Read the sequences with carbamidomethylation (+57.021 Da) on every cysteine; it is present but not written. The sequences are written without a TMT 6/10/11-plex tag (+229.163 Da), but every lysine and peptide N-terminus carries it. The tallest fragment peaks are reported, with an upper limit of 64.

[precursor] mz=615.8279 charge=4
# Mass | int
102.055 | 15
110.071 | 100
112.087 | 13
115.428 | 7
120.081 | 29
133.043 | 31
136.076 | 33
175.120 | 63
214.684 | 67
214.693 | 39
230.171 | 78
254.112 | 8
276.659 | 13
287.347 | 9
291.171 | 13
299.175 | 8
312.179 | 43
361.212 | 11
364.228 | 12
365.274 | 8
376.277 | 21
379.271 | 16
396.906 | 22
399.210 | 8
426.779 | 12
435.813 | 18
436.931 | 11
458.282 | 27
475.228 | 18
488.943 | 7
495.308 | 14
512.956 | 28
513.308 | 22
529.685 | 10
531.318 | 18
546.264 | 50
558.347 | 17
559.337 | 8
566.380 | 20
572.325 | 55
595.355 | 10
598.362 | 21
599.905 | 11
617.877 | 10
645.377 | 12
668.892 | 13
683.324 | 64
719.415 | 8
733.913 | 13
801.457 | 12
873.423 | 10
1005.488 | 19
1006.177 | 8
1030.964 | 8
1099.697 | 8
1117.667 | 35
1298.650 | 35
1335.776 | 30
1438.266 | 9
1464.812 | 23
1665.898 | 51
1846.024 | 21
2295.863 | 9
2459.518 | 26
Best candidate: HQKHQAFEAELHANADR, 99%
Modified residues: only the fixed ones | Precursor error: +0.0 ppm | Cleavages seen: 10 of 16 | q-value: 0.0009 | From protein: Spectrin alpha chain, non-erythrocytic 1 (SPTAN1, Q13813) | Measured neutral mass: 2459.282 Da
Peak annotations: y_1 +R = 175.12, y_4 +NAD = 475.23, y_5 +A = 546.26, y_6 +H = 683.32, b_3^2+ +HQK = 426.78, b_4^2+ +H = 495.31, b_5 +Q = 1117.67, b_5^2+ = 559.34, b_6^3+ +A = 396.91, b_7 +F = 1335.78, b_8 +E = 1464.81, b_8^3+ = 488.94, Imm-E = 102.06, Imm-H = 110.07, Imm-R-NH3 = 112.09, Imm-F = 120.08, intact tag = 230.17

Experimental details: Species: Homo sapiens. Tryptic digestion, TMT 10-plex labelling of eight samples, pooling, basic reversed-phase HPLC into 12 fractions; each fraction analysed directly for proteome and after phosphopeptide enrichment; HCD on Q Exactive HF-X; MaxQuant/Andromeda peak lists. Sample conditions: strain: iPSC line with NKX2-1 GFP and SFTPC tdTomato reporters; material: iPSC-derived alveolar epithelial type 2 cells; genotype: doxycycline-inducible KRAS G12D in AAVS1; extract: whole proteome; tmt mix: doxycycline vs vehicle. Proteolytic enzyme: trypsin. The spectra were recorded on Q Exactive HF-X. Multiply charged fragments may be listed at their singly charged m/z, since the data were charge-deconvoluted.